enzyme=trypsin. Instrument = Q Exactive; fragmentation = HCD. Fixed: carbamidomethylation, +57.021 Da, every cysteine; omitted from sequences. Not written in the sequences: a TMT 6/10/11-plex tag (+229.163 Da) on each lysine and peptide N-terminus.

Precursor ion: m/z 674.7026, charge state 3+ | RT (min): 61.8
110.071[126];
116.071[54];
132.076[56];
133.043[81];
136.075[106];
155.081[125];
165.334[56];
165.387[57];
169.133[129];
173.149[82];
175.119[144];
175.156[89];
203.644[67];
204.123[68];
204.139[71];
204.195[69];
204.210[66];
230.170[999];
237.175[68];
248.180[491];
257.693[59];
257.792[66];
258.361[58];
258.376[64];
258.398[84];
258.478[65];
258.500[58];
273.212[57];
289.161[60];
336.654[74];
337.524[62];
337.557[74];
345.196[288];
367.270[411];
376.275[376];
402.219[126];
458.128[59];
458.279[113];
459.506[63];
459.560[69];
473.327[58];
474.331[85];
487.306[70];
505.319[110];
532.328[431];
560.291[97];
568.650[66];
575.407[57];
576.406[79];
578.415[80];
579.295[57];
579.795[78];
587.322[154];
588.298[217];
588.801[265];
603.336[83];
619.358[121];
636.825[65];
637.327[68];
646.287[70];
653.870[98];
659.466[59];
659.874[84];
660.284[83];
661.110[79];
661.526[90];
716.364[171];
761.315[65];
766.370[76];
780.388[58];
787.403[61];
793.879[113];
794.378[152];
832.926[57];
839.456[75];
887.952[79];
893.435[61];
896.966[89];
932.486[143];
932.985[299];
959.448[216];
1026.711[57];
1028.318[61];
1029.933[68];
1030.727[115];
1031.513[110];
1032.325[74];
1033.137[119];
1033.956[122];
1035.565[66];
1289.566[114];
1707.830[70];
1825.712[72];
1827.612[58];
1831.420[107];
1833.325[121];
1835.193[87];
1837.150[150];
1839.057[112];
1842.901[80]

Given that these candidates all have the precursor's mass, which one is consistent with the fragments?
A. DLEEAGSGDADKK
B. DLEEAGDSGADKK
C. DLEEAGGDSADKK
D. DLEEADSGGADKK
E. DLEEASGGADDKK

B, which is DLEEAGDSGADKK.

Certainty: confident
Fragment matches: 230.17 = cleaved tag, 345.20 = b1, 367.27 = y2++, 376.28 = y1, 458.28 = b2, 532.33 = y6++, 587.32 = b3, 653.87 = y9++, 716.36 = b4, 787.40 = b5, 839.46 = y12++, 959.45 = b7, 1289.57 = b11